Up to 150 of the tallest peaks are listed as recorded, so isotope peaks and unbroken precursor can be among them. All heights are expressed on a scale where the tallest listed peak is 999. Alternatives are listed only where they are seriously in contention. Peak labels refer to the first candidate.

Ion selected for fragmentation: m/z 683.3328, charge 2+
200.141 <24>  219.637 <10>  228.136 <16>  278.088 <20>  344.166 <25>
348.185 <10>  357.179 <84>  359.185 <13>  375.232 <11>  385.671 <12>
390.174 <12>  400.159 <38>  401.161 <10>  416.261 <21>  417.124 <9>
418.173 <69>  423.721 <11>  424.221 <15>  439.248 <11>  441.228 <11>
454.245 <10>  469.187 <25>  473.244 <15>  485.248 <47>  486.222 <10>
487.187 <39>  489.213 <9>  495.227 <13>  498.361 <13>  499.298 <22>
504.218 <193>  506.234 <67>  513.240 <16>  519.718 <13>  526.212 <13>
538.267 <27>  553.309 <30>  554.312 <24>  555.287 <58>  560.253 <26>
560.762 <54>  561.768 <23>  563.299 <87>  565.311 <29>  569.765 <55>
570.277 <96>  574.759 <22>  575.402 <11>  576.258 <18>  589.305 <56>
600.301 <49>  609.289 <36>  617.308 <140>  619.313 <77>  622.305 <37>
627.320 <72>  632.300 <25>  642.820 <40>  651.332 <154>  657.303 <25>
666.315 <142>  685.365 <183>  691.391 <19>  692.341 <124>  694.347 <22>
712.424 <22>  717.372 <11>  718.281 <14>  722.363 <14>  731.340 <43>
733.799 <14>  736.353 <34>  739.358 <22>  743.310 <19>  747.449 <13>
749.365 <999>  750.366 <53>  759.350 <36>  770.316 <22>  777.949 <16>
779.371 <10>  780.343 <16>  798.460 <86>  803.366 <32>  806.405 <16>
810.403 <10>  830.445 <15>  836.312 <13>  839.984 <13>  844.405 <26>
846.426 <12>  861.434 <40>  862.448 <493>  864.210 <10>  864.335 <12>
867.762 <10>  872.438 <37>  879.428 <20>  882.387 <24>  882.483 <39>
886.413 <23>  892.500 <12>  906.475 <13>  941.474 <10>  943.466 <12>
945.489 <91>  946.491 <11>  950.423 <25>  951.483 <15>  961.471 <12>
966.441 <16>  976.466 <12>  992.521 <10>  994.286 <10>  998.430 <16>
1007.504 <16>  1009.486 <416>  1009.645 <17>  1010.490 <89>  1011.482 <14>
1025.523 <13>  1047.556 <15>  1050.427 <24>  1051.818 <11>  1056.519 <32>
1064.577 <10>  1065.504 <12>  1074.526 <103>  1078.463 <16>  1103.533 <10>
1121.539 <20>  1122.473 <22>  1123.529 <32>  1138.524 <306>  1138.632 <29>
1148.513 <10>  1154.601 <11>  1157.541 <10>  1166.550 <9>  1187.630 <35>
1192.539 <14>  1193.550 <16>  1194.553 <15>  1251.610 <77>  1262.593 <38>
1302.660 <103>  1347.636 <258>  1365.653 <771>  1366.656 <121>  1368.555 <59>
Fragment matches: 416.261 y3 | 563.299 y4 | 692.341 y5 | 749.365 y6 | 862.448 y7 | 1009.486 y8 | 1138.524 y9 | 569.765 y9^2 | 1251.610 y10 | 228.136 b2 | 357.179 b3 | 504.218 b4 | 617.308 b5 | 803.366 b7 | 1078.463 b9 | 499.298 y4-CH4SO | 685.365 y6-CH4SO | 945.489 y8-CH4SO | 1074.526 y9-CH4SO | 560.762 y9-H2O^2 | 487.187 b4-NH3 | 657.303 b6-NH3 | 200.141 a2 | 589.305 a5 | 651.332 parent-CH4SO^2 | 1365.653 parent | 390.174 internal LEM[Oxidation] | 750.366 y6 M+1 | 946.491 y8-CH4SO M+1 | 1010.490 y8 M+1 | 1366.656 parent M+1
Hits:
  NLEM[Oxidation]IGEM[Oxidation]QLR (prob. 0.99)
Calculated monoisotopic mass: 1364.6428 Da; Precursor error: +6.0 ppm; Intensity explained: 61%; Organism: Phytophthora nicotianae; Precursor neutral mass: 1364.651 Da; Stretches of unproven order: L10-R11

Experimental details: Sample: Phytophthora nicotianae. Recorded for this sample: material: zoospore flagella membrane fraction; time: zoospore stage; medium: V8 liquid medium, then 2% water agar for 7 days, zoospores released in water; extract: membrane-enriched (Mem-PER), SDS-PAGE gel band in-gel tryptic digest. Digestion protease: trypsin. Instrument of acquisition: timsTOF Pro.